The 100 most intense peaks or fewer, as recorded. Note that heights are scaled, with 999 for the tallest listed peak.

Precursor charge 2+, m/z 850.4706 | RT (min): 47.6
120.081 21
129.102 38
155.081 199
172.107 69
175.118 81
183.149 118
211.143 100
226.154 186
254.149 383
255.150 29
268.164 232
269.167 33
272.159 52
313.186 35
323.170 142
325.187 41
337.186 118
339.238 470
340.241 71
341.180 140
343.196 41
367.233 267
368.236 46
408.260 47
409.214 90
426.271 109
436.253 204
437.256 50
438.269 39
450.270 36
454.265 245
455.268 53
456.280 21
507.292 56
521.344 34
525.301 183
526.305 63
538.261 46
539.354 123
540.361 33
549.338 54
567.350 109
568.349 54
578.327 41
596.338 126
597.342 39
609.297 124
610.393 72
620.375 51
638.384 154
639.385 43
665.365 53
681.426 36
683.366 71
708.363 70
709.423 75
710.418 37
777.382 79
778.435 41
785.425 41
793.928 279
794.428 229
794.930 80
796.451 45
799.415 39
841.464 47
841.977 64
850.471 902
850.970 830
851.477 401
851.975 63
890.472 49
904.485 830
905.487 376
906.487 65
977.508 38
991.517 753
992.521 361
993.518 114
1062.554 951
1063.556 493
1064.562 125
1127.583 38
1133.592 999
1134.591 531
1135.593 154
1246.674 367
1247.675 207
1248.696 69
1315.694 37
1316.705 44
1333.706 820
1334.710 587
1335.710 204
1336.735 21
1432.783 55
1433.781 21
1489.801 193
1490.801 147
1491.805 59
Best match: LPGVSLAASPVVAEYAR - 99%
Modifications: none | Elemental formula: C77H126N20O23 | Species: Homo sapiens | Measured neutral mass: 1698.927 Da
What each peak is: 155.081 -> int(PG), 175.118 -> y1, 183.149 -> a2, 211.143 -> b2, 254.149 -> int(PGV), 255.150 -> int(PGV) isotope, 268.164 -> b3, 269.167 -> b3 isotope, 272.159 -> int(SLA), 339.238 -> a4, 340.241 -> a4 isotope, 341.180 -> int(PGVS), 343.196 -> int(SLAA), 367.233 -> b4, 368.236 -> b4 isotope, 409.214 -> y3, 426.271 -> a5, 436.253 -> b5-H2O, 437.256 -> b5-H2O isotope, 454.265 -> b5, 455.268 -> b5 isotope, 525.301 -> int(PGVSLA), 526.305 -> int(PGVSLA) isotope, 538.261 -> y4, 539.354 -> a6, 540.361 -> a6 isotope, 549.338 -> b6-H2O, 567.350 -> b6, 568.349 -> b6 isotope, 609.297 -> y5, 610.393 -> a7, 620.375 -> b7-H2O, 638.384 -> b7, 639.385 -> b7 isotope, 681.426 -> a8, 708.363 -> y6, 709.423 -> b8, 778.435 -> b9-H2O, 793.928 -> y16^2, 794.428 -> y16^2 isotope, 794.930 -> y16^2 2nd isotope, 796.451 -> b9, 841.464 -> precursor-H2O^2, 850.471 -> precursor^2, 850.970 -> precursor^2 isotope, 851.477 -> precursor^2 2nd isotope, 851.975 -> precursor^2 3rd isotope, 904.485 -> y8, 905.487 -> y8 isotope, 906.487 -> y8 2nd isotope, 991.517 -> y9, 992.521 -> y9 isotope, 993.518 -> y9 2nd isotope, 1062.554 -> y10, 1063.556 -> y10 isotope, 1064.562 -> y10 2nd isotope, 1133.592 -> y11, 1134.591 -> y11 isotope, 1135.593 -> y11 2nd isotope, 1246.674 -> y12, 1247.675 -> y12 isotope, 1315.694 -> y13-H2O, 1316.705 -> y13-H2O isotope, 1333.706 -> y13, 1334.710 -> y13 isotope, 1335.710 -> y13 2nd isotope, 1432.783 -> y14, 1433.781 -> y14 isotope, 1489.801 -> y15, 1490.801 -> y15 isotope, 1491.805 -> y15 2nd isotope

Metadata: The sample was obtained from Homo sapiens. Method used for fragmentation: HCD.